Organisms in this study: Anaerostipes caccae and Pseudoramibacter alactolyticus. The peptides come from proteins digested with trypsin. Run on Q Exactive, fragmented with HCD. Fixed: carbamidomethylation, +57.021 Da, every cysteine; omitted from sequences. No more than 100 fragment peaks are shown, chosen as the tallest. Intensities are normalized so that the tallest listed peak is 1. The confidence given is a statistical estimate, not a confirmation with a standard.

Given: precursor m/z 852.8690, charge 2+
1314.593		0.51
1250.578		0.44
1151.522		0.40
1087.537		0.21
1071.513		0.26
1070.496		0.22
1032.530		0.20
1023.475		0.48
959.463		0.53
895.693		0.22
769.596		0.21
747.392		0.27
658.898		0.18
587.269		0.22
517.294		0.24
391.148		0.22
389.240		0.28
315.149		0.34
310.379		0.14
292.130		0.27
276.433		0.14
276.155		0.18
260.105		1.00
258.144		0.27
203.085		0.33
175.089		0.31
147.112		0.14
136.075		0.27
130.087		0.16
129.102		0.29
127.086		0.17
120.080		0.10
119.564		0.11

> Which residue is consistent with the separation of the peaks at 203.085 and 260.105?
Gap 57.020: glycine (G), residue mass 57.021.

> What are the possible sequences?
MAGMYQM(+15.99)ETEQLEK
Certainty: almost certain, 99%
Next best: n/a

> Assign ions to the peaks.
* 260.105 = b3
* 959.463 = y8-CH4SO
* 1314.593 = y10
* 1023.475 = y8
* 1151.522 = y9
* 203.085 = b2
* 175.089 = a2
* 129.102 = y1-H2O
* 389.240 = y3
* 747.392 = y6
* 136.075 = imm. Y
* 258.144 = y2-H2O
* 292.130 = int. YQ
* 517.294 = y4
* 391.148 = b4
* 276.155 = y2
* 130.087 = y1-NH3
* 147.112 = y1